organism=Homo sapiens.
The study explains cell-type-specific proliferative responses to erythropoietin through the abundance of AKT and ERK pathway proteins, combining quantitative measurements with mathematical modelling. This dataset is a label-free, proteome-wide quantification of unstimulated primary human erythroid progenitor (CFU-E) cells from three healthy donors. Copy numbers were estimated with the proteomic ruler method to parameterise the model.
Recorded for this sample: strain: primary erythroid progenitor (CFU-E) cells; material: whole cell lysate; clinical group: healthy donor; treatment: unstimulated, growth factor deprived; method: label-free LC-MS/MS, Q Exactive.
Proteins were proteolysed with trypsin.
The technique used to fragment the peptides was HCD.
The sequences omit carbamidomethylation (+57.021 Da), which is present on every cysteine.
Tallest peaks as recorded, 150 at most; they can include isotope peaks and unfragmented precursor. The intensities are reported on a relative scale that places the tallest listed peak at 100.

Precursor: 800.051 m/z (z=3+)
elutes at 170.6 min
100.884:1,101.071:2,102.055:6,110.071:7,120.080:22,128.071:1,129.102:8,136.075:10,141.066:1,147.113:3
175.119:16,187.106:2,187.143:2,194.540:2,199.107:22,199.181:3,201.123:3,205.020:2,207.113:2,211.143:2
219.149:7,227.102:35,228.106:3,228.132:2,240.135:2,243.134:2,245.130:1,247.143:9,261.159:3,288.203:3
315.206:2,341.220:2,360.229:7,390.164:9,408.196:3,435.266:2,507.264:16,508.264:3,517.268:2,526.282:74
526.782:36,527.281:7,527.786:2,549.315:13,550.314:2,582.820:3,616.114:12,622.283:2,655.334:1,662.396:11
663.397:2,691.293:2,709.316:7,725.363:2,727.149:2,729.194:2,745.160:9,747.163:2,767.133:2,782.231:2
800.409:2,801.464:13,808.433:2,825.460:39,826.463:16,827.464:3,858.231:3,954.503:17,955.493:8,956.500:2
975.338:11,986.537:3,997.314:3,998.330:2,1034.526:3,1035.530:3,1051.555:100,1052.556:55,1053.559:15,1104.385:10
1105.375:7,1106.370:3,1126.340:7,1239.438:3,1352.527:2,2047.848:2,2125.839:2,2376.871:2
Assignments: 175.119 (y1) | 288.203 (y2) | 435.266 (y3) | 549.315 (y4) | 662.396 (y5) | 825.460 (y6) | 954.503 (y7) | 1051.555 (y8) | 526.282 (y8²⁺) | 582.820 (y9²⁺) | 808.433 (y6-NH3) | 1034.526 (y8-NH3) | 975.338 (b8-NH3) | 1104.385 (b9-NH3) | 201.123 (a2) | 199.107 (internal PE-CO) | 211.143 (internal IP) | 227.102 (internal PE) | 228.132 (internal LN) | 243.134 (internal EL) | 245.130 (internal IM) | 261.159 (internal FI) | 390.164 (internal PEY) | 102.055 (E immonium) | 120.080 (F immonium) | 136.075 (Y immonium) | 228.106 (internal PE isotope) | 526.782 (y8²⁺ isotope) | 527.281 (y8²⁺ 2nd isotope) | 527.786 (y8²⁺ 3rd isotope) | 550.314 (y4 isotope) | 663.397 (y5 isotope) | 826.463 (y6 isotope) | 827.464 (y6 2nd isotope) | 1035.530 (y8-NH3 isotope) | 1052.556 (y8 isotope) | 1053.559 (y8 2nd isotope)
Ranking:
* DLIMDN(deam)CEELIPEYLNFIR (95%)
PTMs: deamidation on N6
Formula: C106H164N24O35S2
Calculated monoisotopic mass: 2397.1232 Da
Protein match: Putative heat shock protein HSP 90-alpha A4 (HSP90AA4P, Q58FG1)
Location: 172-190
Taxon: Homo sapiens
Measured neutral mass: 2397.131 Da